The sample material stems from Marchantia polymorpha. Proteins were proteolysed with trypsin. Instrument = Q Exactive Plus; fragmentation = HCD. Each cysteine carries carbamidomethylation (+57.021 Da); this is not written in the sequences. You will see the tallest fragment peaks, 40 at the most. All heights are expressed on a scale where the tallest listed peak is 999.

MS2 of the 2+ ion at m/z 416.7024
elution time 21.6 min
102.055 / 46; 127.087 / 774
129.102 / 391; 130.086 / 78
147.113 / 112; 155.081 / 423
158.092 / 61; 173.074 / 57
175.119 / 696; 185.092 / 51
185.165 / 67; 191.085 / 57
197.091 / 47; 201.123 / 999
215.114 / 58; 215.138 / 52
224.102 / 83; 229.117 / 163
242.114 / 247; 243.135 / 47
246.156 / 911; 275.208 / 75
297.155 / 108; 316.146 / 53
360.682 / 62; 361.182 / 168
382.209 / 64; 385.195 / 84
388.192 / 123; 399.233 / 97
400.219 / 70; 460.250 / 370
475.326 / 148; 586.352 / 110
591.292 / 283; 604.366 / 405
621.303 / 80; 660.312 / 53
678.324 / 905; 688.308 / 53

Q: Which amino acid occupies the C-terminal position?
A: The residue is arginine (R).

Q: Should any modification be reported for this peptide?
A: None.

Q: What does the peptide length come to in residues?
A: 8 amino acid residues.

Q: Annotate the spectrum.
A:
y1 +R	175.12
y2 +A	246.16
y3 +D	361.18
y4 +V	460.25
y5 +M	591.29
y6 +S	678.32
y7++ +P	388.19
b2 +GP	155.08
b3 +S	242.11
y1-NH3	158.09
y6-H2O	660.31
b3-H2O	224.10
a2	127.09
internal PS	185.09

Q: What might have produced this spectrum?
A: GPSMVDAR (prob. 0.99)

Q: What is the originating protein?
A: glucan endo-1,3-beta-D-glucosidase (AXG93_1112s1360, A0A176WAE4), residues 276 to 283.

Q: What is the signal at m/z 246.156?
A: The identity of the m/z 246.156 peak is y2: the last 2 residues (AR), charge 1+.

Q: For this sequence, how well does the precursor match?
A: The calculated m/z comes out at 416.7027, for an error of -0.8 ppm.

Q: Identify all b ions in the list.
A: b2 and b3.